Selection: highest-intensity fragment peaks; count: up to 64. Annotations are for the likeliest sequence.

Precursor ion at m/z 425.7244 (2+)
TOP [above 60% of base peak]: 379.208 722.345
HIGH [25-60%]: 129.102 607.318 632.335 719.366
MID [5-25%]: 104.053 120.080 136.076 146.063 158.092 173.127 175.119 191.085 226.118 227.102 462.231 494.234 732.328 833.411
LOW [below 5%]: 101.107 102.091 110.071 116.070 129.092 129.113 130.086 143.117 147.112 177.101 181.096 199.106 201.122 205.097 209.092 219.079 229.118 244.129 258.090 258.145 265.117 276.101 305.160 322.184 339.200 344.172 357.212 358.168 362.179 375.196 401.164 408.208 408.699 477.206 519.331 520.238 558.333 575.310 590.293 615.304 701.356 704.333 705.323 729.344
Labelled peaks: 175.119 is y1 +R; 322.184 is y2 +F; 379.208 is y3 +G; 494.234 is y4 +D; 607.318 is y5 +L; 722.345 is y6 +D; 244.129 is b2 +KD; 357.212 is b3 +L; 158.092 is y1-NH3; 305.160 is y2-NH3; 362.179 is y3-NH3; 477.206 is y4-NH3; 590.293 is y5-NH3; 704.333 is y6-H2O; 705.323 is y6-NH3; 226.118 is b2-H2O; 227.102 is b2-NH3; 339.200 is b3-H2O; 101.107 is a1; 177.101 is int GF-CO; 201.122 is int DL-CO; 205.097 is int GF; 229.118 is int DL; 401.164 is int DLDG; 120.080 is F immonium; 129.113 is R immonium
Best hit: KDLDGFR
Probability correct: 0.99
PTMs: none
Theoretical neutral mass: 849.4345 Da
Precursor mass error: -0.3 ppm
Explained intensity: 57%
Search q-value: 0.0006
Neutral mass: 849.434 Da
Order not shown by the fragments: none

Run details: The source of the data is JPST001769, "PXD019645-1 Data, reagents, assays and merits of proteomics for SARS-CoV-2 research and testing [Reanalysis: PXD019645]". Digestion: trypsin. Note that the instrument was Orbitrap Fusion Lumos.